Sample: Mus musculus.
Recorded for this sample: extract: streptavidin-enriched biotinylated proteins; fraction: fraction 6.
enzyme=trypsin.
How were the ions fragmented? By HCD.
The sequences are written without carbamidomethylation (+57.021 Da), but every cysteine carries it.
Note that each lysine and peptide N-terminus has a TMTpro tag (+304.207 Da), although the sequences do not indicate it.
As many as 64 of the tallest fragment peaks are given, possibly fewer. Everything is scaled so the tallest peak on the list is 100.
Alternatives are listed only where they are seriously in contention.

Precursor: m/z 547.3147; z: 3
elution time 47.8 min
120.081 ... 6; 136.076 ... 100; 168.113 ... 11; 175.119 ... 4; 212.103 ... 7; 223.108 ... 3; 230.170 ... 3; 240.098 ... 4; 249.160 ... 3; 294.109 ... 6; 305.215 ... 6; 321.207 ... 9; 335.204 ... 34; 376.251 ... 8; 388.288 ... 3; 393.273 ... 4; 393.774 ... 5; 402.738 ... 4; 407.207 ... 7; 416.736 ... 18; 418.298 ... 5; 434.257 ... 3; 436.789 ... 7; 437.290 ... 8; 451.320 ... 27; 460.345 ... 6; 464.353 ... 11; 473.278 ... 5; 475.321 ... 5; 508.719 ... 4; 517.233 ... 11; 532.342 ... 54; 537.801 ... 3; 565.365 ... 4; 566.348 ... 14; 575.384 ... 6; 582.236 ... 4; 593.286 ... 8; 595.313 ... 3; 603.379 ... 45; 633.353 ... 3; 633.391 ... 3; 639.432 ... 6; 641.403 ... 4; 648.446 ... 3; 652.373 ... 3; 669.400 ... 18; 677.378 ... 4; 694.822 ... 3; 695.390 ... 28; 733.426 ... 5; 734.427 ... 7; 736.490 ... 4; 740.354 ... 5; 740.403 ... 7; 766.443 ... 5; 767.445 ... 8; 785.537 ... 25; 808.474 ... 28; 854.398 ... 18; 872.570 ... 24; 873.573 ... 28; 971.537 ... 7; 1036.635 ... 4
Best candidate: LNHYLEDK
Match probability: 99%
Mods: only the fixed ones
Formula: C62[13C]14H120N14[15N]4O21
Calculated mass: 1638.9227 Da
Precursor error: -0.2 ppm
Intensity explained: 50%
Source protein: Exocyst complex component 8 (Exoc8, Q6PGF7)
Protein positions: 354-361
Taxon: Mus musculus
Residues the ladder does not order: none
Peak annotations:
120.081 ... 6 [?]; 136.076 ... 100 [immonium Y]; 168.113 ... 11 [?]; 175.119 ... 4 [?]; 212.103 ... 7 [?]; 223.108 ... 3 [?]; 230.170 ... 3 [?]; 240.098 ... 4 [?]; 249.160 ... 3 [?]; 294.109 ... 6 [?]; 305.215 ... 6 [cleaved tag]; 321.207 ... 9 [?]; 335.204 ... 34 [b3^2]; 376.251 ... 8 [?]; 388.288 ... 3 [?]; 393.273 ... 4 [?]; 393.774 ... 5 [?]; 402.738 ... 4 [?]; 407.207 ... 7 [?]; 416.736 ... 18 [b4^2]; 418.298 ... 5 [b1]; 434.257 ... 3 [?]; 436.789 ... 7 [?]; 437.290 ... 8 [?]; 451.320 ... 27 [y1]; 460.345 ... 6 [?]; 464.353 ... 11 [?]; 473.278 ... 5 [b5^2]; 475.321 ... 5 [?]; 508.719 ... 4 [?]; 517.233 ... 11 [?]; 532.342 ... 54 [b2]; 537.801 ... 3 [b6^2]; 565.365 ... 4 [?]; 566.348 ... 14 [y2]; 575.384 ... 6 [?]; 582.236 ... 4 [?]; 593.286 ... 8 [?]; 595.313 ... 3 [b7^2]; 603.379 ... 45 [?]; 633.353 ... 3 [?]; 633.391 ... 3 [?]; 639.432 ... 6 [?]; 641.403 ... 4 [a3]; 648.446 ... 3 [?]; 652.373 ... 3 [b3-NH3]; 669.400 ... 18 [b3]; 677.378 ... 4 [y3-H2O]; 694.822 ... 3 [?]; 695.390 ... 28 [y3]; 733.426 ... 5 [?]; 734.427 ... 7 [?]; 736.490 ... 4 [?]; 740.354 ... 5 [?]; 740.403 ... 7 [?]; 766.443 ... 5 [?]; 767.445 ... 8 [?]; 785.537 ... 25 [?]; 808.474 ... 28 [y4]; 854.398 ... 18 [?]; 872.570 ... 24 [?]; 873.573 ... 28 [?]; 971.537 ... 7 [y5]; 1036.635 ... 4 [?]